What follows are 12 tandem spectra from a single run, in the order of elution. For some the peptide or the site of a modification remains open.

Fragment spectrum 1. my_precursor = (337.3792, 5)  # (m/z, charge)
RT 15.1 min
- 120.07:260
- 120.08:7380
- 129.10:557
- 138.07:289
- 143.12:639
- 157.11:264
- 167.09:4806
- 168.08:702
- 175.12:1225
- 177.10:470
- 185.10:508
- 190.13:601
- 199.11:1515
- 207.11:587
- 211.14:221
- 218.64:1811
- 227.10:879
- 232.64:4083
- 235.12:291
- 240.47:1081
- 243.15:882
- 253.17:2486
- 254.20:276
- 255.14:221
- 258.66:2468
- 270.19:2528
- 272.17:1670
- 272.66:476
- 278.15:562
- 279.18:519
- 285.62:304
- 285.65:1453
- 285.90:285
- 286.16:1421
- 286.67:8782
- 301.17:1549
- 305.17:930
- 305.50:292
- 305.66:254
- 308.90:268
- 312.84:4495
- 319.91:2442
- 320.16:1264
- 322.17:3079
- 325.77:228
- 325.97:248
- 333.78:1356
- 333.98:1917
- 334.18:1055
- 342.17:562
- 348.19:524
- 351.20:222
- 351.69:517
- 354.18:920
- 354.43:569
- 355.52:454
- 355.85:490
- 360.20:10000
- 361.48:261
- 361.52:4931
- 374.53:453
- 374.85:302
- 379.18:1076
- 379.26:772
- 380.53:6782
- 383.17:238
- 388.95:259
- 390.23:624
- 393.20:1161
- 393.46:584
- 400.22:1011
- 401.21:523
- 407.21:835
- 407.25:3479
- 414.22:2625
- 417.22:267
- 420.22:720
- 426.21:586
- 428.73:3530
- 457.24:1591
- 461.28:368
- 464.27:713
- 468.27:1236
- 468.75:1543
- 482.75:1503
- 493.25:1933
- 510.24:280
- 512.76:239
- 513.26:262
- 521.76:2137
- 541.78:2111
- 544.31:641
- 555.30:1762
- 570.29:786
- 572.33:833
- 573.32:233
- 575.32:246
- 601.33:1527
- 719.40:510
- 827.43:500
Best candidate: IRHH[Carbamidomethyl]PEHFSGRPR
Confidence: low, 40%
Alternative assignments: IRH[Carbamidomethyl]HPEHFSGRPR - very low, 20%; IRHHPE[Carbamidomethyl]HFSGRPR - very low, 5%
Localization is not certain.
Peak identities, taking the likeliest candidate: imm(F) 120.08 | y1-H2O 157.11 | y1 175.12 | int(PE-CO) 199.11 | int(PE) 227.10 | y6^3 240.47 | y4^2 243.15 | b2-NH3 253.17 | y2-NH3 255.14 | b2 270.19 | y2 272.17 | y5-NH3^2 278.15 | y7^3 286.16 | y5^2 286.67 | b4^2 301.17 | b7^3 322.17 | precursor-H2O^5 333.78 | precursor-NH3^5 333.98 | precursor-NH3^5 iso1 334.18 | y6-H2O^2 351.20 | y6-NH3^2 351.69 | y6^2 360.20 | y9^3 361.52 | a3 379.26 | b3-NH3 390.23 | b3 407.25 | b6^2 414.22 | y7-NH3^2 420.22 | y10^3 426.21 | y7^2 428.73 | y4-NH3 468.27 | b7^2 482.75 | y8^2 493.25 | y9^2 541.78 | y5-NH3 555.30 | y5 572.33 | b4 601.33 | y6 719.40 | b6 827.43

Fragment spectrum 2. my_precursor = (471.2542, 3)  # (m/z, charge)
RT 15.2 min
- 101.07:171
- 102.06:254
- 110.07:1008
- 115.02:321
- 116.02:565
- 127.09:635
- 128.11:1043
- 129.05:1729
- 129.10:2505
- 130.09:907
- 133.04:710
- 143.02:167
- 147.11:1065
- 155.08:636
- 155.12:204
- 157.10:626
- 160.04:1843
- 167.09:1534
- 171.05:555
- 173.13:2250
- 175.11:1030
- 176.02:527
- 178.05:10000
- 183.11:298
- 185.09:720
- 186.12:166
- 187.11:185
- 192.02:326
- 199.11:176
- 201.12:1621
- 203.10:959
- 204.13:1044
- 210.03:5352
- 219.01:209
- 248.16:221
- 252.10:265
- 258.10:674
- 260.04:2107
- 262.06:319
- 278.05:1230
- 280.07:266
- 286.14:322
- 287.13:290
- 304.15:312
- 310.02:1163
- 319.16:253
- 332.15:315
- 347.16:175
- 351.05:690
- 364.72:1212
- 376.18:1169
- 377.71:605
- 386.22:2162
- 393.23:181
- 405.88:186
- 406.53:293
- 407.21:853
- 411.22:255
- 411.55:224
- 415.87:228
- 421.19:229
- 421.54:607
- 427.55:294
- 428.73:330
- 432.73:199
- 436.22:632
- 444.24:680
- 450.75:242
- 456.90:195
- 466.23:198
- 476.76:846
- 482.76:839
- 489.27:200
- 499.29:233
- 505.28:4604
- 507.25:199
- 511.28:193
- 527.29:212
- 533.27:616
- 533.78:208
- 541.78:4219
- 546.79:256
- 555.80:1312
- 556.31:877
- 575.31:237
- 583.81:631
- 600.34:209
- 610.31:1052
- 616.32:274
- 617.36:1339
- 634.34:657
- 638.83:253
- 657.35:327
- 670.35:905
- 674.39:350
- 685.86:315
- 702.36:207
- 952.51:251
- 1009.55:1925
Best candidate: VTTTPK[Glutaryl]NGPGPTK
Confidence: fairly high, 85%
Alternative assignments: none close
Theoretical neutral mass: 1410.7355 Da; Matched intensity: 23%; Species: Homo sapiens
Peak identities: y1-H2O 129.10 | y1-NH3 130.09 | y1 147.11 | a2 173.13 | b2-H2O 183.11 | b2 201.12 | y2 248.16 | b7^2 428.73 | y5 499.29 | y9^2 505.28 | y10-H2O^2 546.79 | y10^2 555.80 | y6 556.31 | y7 670.35 | y9 1009.55

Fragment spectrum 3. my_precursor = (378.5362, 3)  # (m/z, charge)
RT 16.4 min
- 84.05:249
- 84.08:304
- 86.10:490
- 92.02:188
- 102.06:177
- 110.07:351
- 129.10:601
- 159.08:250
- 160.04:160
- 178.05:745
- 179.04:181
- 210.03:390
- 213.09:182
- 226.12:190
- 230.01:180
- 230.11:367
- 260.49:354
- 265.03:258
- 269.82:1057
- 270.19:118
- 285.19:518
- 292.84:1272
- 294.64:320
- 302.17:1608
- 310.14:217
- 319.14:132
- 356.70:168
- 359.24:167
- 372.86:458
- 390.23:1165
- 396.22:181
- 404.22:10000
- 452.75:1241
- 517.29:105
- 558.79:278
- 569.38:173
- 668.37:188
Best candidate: no confident match

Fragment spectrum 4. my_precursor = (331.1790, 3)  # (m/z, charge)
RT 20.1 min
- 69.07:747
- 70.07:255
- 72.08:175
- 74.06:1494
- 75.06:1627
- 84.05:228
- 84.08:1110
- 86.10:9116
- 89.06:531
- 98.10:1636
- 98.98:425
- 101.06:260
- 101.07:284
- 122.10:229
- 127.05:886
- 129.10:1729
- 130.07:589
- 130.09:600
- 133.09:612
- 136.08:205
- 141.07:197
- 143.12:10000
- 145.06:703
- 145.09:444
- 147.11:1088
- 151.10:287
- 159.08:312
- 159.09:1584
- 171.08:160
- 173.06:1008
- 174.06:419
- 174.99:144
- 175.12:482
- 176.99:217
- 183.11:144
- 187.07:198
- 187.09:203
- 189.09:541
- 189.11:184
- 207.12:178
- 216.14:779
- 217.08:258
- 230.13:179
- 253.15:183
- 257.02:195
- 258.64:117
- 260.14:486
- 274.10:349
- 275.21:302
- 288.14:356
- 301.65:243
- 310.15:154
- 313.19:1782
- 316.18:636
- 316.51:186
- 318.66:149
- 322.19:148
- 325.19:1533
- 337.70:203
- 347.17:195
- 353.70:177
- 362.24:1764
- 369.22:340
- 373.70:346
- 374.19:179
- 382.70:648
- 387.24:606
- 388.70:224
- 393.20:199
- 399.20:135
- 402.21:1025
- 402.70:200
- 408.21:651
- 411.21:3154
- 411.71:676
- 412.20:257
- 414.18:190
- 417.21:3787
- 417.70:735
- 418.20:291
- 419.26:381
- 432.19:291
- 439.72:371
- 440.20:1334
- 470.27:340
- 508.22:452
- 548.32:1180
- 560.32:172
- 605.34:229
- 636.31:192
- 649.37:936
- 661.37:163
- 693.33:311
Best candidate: [Carbamidomethyl]-IGDTWSKK
Confidence: low, 60%
Alternative assignments: IGD[Carbamidomethyl]TWSKK - very low, 10%
Localization is not certain.
Peak identities, taking the likeliest candidate: y1^2 74.06 | imm(K-NH3) 84.08 | imm(L/I) 86.10 | y1-H2O 129.10 | y1-NH3 130.09 | a1 143.12 | int(GD-CO) 145.06 | y1 147.11 | imm(W) 159.09 | int(GD) 173.06 | int(DT-CO) 189.09 | int(SK) 216.14 | int(DT) 217.08 | int(TW-CO) 260.14 | int(GDT) 274.10 | y2 275.21 | int(TW) 288.14 | y5-H2O^2 316.18 | y5^2 325.19 | y3 362.24 | y6-H2O^2 373.70 | y6-NH3^2 374.19 | y6^2 382.70 | y7-H2O^2 402.21 | y7-NH3^2 402.70 | y7^2 411.21 | y4 548.32 | y5 649.37

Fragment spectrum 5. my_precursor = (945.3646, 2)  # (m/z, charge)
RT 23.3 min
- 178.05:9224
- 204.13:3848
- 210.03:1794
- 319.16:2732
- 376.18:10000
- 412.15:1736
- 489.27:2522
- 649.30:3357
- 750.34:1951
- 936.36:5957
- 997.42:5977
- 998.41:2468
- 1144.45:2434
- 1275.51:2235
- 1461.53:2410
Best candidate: QGEN[Deamidated]GQMM[Oxidation]SC[Carbamidomethyl]TC[Carbamidomethyl]LGN[Deamidated]GK
Confidence: low, 60%
Alternative assignments: QGENGQ[Deamidated]MM[Oxidation]SC[Carbamidomethyl]TC[Carbamidomethyl]LGN[Deamidated]GK - very low, 20%; Q[Deamidated]GENGQMM[Oxidation]SC[Carbamidomethyl]TC[Carbamidomethyl]LGN[Deamidated]GK - very low, 15%
Localization is not certain.
Species: Homo sapiens
Peak identities, taking the likeliest candidate: y2 204.13 | y3 319.16 | y4 376.18 | b4-H2O 412.15 | y5 489.27 | y6 649.30 | y7 750.34 | precursor-H2O^2 936.36 | y9 997.42 | y10 1144.45

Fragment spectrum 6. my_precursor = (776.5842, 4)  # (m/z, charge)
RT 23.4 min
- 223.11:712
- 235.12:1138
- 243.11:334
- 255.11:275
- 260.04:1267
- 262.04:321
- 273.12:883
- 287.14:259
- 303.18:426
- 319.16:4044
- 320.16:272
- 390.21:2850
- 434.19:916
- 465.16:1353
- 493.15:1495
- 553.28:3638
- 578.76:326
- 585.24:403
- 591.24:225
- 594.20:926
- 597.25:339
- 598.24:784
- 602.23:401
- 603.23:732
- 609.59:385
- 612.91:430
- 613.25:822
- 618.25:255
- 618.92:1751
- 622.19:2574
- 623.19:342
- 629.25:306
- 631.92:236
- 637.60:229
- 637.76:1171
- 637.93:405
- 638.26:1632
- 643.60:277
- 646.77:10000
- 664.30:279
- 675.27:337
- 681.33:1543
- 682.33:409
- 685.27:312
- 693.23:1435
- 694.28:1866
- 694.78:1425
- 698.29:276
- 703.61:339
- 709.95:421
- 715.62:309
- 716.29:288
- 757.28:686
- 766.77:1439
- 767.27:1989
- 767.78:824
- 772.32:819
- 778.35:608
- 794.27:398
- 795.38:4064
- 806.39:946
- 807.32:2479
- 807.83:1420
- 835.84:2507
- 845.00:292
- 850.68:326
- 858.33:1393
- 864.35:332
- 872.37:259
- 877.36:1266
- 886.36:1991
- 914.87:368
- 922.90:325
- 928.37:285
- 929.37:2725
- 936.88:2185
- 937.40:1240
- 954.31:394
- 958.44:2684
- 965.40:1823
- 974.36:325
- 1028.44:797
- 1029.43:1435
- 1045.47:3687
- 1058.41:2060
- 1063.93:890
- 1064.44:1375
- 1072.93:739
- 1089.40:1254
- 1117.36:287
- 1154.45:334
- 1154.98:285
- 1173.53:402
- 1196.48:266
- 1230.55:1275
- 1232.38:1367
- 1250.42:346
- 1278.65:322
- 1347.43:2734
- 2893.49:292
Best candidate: C[Carbamidomethyl]DN[Deamidated]C[Carbamidomethyl]RRPGGEPSPEGTTGQSYNQYSQR selected as M+1
Confidence: fairly high, 90%
Alternative assignments: none close
Theoretical neutral mass: 3101.2952 Da; Matched intensity: 40%; Species: Homo sapiens
Peak identities: int(GQS-H2O) 255.11 | int(GQS) 273.12 | int(TGQ) 287.14 | y2 303.18 | y3 390.21 | y4 553.28 | y9-NH3^2 578.76 | b16^3 591.24 | b10^2 602.23 | y5-NH3 664.30 | y5 681.33 | b12-H2O^2 685.27 | b12^2 694.28 | b20^3 715.62 | y6-NH3 778.35 | y6 795.38 | b14^2 807.32 | b15^2 835.84 | b23^3 850.68 | b16-H2O^2 877.36 | b16^2 886.36 | b17-NH3^2 928.37 | b17^2 936.88 | y7 958.44 | b18^2 965.40 | y8-NH3 1028.44 | b19^2 1029.43 | y8 1045.47 | b20-H2O^2 1063.93 | b20-NH3^2 1064.44 | b20^2 1072.93 | b21^2 1154.45 | y9 1173.53 | y10 1230.55

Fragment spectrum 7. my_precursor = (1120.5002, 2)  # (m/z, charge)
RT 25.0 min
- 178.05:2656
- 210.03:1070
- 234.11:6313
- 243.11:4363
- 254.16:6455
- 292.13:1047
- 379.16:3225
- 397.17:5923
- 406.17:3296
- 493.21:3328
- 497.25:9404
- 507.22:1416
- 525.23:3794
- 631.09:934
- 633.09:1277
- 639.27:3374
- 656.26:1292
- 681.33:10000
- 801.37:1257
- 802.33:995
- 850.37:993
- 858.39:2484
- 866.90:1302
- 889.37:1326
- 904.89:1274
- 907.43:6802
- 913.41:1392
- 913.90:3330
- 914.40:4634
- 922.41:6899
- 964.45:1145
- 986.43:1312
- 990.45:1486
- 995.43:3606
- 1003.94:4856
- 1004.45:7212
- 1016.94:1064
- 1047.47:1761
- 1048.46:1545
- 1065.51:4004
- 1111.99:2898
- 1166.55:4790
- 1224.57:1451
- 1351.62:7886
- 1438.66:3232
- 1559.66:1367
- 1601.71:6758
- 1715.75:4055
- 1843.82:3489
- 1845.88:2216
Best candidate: RPGGEPSPEGTTGQSYNQYSQ
Confidence: high, 99%
Alternative assignments: none close
Theoretical neutral mass: 2238.9778 Da; Matched intensity: 89%; Species: Homo sapiens
Peak identities: y2 234.11 | int(NQ) 243.11 | b2 254.16 | int(QY) 292.13 | y3-H2O 379.16 | y3 397.17 | int(YNQ) 406.17 | int(QSYN) 493.21 | b5 497.25 | y4-H2O 507.22 | y4 525.23 | y5 639.27 | b7 681.33 | b16^2 801.37 | y6 802.33 | b17^2 858.39 | y7 889.37 | b9 907.43 | b18-H2O^2 913.41 | b18-NH3^2 913.90 | b18-NH3^2 iso1 914.40 | b18^2 922.41 | b10 964.45 | b19-NH3^2 995.43 | b19^2 1003.94 | b19^2 iso1 1004.45 | b20^2 1047.47 | b11-NH3 1048.46 | b11 1065.51 | precursor-NH3^2 1111.99 | b12 1166.55 | b14 1351.62 | b15 1438.66 | y14 1559.66 | b16 1601.71 | b17 1715.75 | b18 1843.82

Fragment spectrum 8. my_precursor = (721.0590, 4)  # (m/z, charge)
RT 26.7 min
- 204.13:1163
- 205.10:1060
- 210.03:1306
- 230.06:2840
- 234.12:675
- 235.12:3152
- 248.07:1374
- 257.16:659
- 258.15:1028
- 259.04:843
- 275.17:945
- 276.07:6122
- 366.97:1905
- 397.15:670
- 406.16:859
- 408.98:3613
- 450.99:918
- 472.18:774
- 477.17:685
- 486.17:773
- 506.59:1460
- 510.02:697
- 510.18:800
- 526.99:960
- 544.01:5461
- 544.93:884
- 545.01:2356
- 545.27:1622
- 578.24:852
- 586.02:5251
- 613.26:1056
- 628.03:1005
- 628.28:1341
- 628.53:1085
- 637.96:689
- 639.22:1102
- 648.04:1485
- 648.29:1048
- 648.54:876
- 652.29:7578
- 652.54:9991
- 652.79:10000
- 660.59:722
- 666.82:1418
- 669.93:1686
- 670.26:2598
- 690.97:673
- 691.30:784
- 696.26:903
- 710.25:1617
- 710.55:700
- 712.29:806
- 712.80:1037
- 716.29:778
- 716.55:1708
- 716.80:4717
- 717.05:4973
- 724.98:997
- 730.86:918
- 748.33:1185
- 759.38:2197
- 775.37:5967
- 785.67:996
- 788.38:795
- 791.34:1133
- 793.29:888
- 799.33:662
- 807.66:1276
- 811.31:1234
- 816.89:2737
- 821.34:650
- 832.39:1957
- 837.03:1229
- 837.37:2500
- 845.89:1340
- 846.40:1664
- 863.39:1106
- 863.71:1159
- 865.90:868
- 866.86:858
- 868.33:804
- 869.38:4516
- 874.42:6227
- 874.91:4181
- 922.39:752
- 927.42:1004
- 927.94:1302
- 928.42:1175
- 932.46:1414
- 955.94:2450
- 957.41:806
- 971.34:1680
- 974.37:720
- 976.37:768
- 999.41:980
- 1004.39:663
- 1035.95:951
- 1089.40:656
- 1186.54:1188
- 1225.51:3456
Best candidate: C[Carbamidomethyl]DPHEATC[Carbamidomethyl]YDDGKTYHVGE[Carbamidomethyl]QWQK
Confidence: very low, 35%
Alternative assignments: C[Carbamidomethyl]DPHEATC[Carbamidomethyl]YDDGKTYH[Carbamidomethyl]VGEQWQK - very low, 35%
Localization is not certain.
Peak identities, taking the likeliest candidate: a2 248.07 | y2-H2O 257.16 | y2-NH3 258.15 | y2 275.17 | b2 276.07 | b7-H2O^2 397.15 | b7^2 406.16 | b8-H2O^2 477.17 | b8^2 486.17 | y12^3 506.59 | b4 510.18 | y13^3 544.93 | y13^3 iso1 545.27 | y20^4 628.03 | y20^4 iso1 628.28 | b5 639.22 | y21^4 652.29 | y21^4 iso1 652.54 | y21^4 iso2 652.79 | y10^2 666.82 | y16^3 690.97 | b6 710.25 | precursor-H2O^4 716.55 | precursor-NH3^4 716.80 | precursor-NH3^4 iso1 717.05 | y11^2 730.86 | y18^3 748.33 | y12^2 759.38 | y5 775.37 | y19^3 791.34 | b7-H2O 793.29 | b20^3 807.66 | b7 811.31 | y13^2 816.89 | y6 832.39 | y20^3 837.03 | y20^3 iso1 837.37 | y14-NH3^2 865.90 | y21^3 869.38 | y14^2 874.42 | y15^2 955.94 | b8 971.34 | y16^2 1035.95

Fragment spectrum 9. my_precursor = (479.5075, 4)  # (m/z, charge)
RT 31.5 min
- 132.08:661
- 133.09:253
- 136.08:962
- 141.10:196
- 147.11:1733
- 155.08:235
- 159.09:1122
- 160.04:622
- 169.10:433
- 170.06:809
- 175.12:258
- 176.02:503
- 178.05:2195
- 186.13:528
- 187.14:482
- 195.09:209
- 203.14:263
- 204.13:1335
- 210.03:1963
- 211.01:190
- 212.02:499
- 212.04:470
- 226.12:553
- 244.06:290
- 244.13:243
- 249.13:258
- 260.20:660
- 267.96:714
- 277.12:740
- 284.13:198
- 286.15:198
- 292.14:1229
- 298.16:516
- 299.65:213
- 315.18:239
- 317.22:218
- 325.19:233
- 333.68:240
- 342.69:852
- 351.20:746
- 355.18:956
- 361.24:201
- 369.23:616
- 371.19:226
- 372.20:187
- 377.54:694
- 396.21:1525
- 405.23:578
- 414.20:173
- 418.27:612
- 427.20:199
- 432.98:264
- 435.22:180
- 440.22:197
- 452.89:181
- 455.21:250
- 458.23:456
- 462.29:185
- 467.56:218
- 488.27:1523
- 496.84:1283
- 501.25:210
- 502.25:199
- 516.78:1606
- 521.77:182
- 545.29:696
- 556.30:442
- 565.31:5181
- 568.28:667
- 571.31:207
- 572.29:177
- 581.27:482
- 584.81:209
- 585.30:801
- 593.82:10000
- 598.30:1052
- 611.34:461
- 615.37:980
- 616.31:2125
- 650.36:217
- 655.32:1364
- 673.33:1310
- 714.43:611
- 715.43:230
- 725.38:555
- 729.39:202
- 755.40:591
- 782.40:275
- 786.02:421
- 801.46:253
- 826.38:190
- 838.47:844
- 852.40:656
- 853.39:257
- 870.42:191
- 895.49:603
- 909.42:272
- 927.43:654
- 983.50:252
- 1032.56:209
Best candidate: [Carbamidomethyl]-WKEATIPGHLNSYTIK
Confidence: low, 40%
Alternative assignments: WK[Carbamidomethyl]EATIPGHLNSYTIK - very low, 15%; WKEATIPGH[Carbamidomethyl]LNSYTIK - very low, 15%; WKE[Carbamidomethyl]ATIPGHLNSYTIK - very low, 5%
Localization is not certain.
Peak identities, taking the likeliest candidate: imm(Y) 136.08 | y1 147.11 | imm(W) 159.09 | y2 260.20 | int(PGH) 292.14 | b2-NH3 355.18 | y3 361.24 | b2 372.20 | int(IPGH) 405.23 | y8^2 488.27 | b3 501.25 | y9^2 516.78 | y10-H2O^2 556.30 | y10^2 565.31 | b4 572.29 | y5 611.34 | b5-H2O 655.32 | b5 673.33 | y6 725.38 | y7 838.47 | y9 1032.56

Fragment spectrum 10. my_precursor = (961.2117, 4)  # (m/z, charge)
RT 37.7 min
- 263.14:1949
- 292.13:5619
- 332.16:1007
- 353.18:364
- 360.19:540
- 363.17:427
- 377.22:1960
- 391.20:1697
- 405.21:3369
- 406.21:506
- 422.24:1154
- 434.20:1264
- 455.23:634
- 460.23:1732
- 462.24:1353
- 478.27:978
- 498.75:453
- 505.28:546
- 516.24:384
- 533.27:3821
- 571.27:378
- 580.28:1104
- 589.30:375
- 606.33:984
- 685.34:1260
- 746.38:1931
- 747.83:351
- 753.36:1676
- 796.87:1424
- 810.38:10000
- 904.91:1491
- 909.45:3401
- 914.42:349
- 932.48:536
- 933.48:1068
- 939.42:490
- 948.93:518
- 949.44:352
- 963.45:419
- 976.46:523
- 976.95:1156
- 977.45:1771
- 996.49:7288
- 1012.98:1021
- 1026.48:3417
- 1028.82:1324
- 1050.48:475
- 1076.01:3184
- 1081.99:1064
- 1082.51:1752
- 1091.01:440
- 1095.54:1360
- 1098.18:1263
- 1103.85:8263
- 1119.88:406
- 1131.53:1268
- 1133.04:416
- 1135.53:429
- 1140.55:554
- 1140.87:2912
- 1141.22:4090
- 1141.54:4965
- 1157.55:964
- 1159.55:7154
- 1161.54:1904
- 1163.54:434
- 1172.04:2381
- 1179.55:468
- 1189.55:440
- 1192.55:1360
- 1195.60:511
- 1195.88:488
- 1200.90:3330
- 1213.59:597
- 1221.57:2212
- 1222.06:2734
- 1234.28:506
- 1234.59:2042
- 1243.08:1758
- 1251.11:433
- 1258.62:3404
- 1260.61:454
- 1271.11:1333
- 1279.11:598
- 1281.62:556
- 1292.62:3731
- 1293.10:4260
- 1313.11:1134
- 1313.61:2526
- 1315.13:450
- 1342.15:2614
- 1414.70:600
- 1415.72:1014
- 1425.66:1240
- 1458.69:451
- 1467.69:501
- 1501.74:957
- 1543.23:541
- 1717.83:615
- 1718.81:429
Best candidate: AAVYQPQPHPQPPPYGHC[Carbamidomethyl]VTDSGVVYSVGM[Oxidation]QW[Dioxidation]LK
Confidence: fairly high, 85%
Alternative assignments: none close
Theoretical neutral mass: 3840.8029 Da; Matched intensity: 61%; Species: Homo sapiens
Peak identities: int(VY) 263.14 | int(YQ) 292.13 | int(W[Dioxidation]L) 332.16 | a4 377.22 | int(VYQ) 391.20 | b4 405.21 | y7^2 455.23 | int(PQPH) 460.23 | int(AVYQ) 462.24 | y3 478.27 | y8^2 498.75 | a5 505.28 | b5-NH3 516.24 | b5 533.27 | y9-H2O^2 571.27 | y9^2 580.28 | y4-NH3 589.30 | y4 606.33 | int(PQPHPQ) 685.34 | b14-NH3^2 746.38 | y5 753.36 | y6 810.38 | y7 909.45 | b26^3 949.44 | y8 996.49 | y27^3 1028.82 | y9-CH4SO 1095.54 | y29^3 1103.85 | y9-H2O 1141.54 | y9 1159.55 | y31^3 1200.90 | b23^2 1243.08 | y10 1258.62 | b24^2 1292.62 | y23^2 1313.11 | y23^2 iso1 1313.61 | b25^2 1342.15 | y12 1414.70 | y25^2 1425.66 | b27-NH3^2 1458.69 | y13 1501.74 | y15 1717.83

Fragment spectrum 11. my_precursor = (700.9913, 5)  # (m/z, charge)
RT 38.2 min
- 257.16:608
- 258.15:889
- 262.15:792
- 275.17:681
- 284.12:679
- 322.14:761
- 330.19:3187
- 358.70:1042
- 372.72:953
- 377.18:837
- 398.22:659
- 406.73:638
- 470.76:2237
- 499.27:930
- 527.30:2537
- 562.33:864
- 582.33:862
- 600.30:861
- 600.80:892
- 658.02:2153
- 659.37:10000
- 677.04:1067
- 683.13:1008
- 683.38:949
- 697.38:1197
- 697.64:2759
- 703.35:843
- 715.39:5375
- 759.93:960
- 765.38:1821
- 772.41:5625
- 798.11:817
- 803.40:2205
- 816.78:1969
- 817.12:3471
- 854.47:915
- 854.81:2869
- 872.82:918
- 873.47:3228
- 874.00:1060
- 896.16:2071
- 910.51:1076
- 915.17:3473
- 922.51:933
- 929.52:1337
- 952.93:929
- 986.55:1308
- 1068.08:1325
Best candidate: KKTDELPQLVTLPH[Carbamidomethyl]PNLHGPEILDVPSTVQK
Confidence: very low, 25%
Alternative assignments: KKTDELPQLVTLPHPNLH[Carbamidomethyl]GPEILDVPSTVQK - very low, 5%
Localization is not certain.
Peak identities, taking the likeliest candidate: y2-H2O 257.16 | y2-NH3 258.15 | y2 275.17 | int(GPE) 284.12 | y6^2 330.19 | b7-NH3^2 398.22 | b7^2 406.73 | b8^2 470.76 | b9^2 527.30 | y5 562.33 | y6 659.37 | y13-NH3^2 683.38 | precursor-H2O^5 697.38 | b6 715.39 | y22^3 816.78 | y23^3 854.47 | y8 873.47 | b24^3 915.17 | y17^2 922.51 | y25^3 929.52 | y9 986.55 | y19^2 1068.08

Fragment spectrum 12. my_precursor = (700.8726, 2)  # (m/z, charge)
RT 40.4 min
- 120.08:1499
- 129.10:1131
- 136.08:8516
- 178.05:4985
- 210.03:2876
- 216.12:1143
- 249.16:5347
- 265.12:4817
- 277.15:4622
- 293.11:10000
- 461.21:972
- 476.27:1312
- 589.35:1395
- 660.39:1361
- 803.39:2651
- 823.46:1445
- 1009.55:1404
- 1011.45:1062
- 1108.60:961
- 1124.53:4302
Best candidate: YEVSVYALKDTL
Confidence: high, 99%
Alternative assignments: none close
Theoretical neutral mass: 1399.7235 Da; Matched intensity: 51%; Species: Homo sapiens
Peak identities: imm(Y) 136.08 | a2 265.12 | b2 293.11 | b4-H2O 461.21 | y4 476.27 | y5 589.35 | y6 660.39 | y7 823.46 | y9 1009.55

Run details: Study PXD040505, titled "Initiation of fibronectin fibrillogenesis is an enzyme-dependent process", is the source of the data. Sample from Homo sapiens. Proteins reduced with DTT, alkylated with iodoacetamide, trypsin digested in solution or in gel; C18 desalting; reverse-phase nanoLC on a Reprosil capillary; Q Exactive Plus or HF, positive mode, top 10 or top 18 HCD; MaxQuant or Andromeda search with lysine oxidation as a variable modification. Digestion protease: trypsin. MS2 fragmentation method: HCD.